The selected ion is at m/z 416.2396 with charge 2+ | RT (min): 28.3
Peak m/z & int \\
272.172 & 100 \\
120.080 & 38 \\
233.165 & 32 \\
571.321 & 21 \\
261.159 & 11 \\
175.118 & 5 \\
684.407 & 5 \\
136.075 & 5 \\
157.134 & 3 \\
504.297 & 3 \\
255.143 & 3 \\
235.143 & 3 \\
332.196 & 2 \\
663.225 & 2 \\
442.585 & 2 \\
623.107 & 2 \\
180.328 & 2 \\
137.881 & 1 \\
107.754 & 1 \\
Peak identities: 175.118 y1, 272.172 y2, 571.321 y5, 684.407 y6, 261.159 b2, 332.196 b3, 255.143 y2-17, 233.165 a2, 120.080 imm. F
First choice: FLAIDPR (confidence 99%)
PTMs: none; Mass error: -0.5 ppm; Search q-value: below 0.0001; Source protein: Transketolase (tkt3, A0A0D8FUT9); Position in protein: 572-578; Species: Ferrimicrobium acidiphilum; Stretches of unproven order: I4-D5

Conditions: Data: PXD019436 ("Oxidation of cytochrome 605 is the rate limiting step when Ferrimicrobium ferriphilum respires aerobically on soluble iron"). Organism of origin: Ferrimicrobium acidiphilum DSM 19497. Experimental condition: strain: DSM 19497; material: cells. Protein digestion was performed with trypsin. The fragmentation method was HCD, and the measurements were made on Orbitrap Fusion.